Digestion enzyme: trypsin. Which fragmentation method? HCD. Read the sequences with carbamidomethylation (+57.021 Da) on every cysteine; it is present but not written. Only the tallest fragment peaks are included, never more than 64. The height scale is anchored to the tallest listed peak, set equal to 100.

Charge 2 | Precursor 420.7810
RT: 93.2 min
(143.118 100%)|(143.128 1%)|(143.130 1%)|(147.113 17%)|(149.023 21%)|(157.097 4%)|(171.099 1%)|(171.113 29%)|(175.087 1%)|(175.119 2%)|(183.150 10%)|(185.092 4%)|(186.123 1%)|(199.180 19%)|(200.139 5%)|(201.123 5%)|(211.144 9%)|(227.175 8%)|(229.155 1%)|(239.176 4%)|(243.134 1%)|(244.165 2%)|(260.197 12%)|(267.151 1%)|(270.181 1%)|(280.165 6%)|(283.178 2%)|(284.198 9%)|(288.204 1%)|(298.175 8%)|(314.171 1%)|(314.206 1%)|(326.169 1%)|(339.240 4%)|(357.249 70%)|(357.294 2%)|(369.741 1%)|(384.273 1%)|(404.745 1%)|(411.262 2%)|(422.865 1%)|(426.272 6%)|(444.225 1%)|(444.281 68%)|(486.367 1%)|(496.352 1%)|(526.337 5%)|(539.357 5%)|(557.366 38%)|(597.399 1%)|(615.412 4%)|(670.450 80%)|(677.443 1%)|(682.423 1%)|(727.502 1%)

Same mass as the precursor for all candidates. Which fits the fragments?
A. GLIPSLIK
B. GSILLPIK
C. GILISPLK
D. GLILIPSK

C fits best.

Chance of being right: 0.99
Explained peaks:
143.118 → a2
147.113 → y1
157.097 → internal SP-CO
171.113 → b2
183.150 → internal PL-CO
185.092 → internal SP
199.180 → internal IL-CO
201.123 → internal IS
211.144 → internal PL
227.175 → internal IL
260.197 → y2
270.181 → y5-H2O 2+
280.165 → internal ISP-H2O
284.198 → b3
298.175 → internal ISP
314.206 → internal LIS
339.240 → y3-H2O
357.249 → y3
411.262 → internal LISP
426.272 → y4-H2O
444.281 → y4
539.357 → y5-H2O
557.366 → y5
670.450 → y6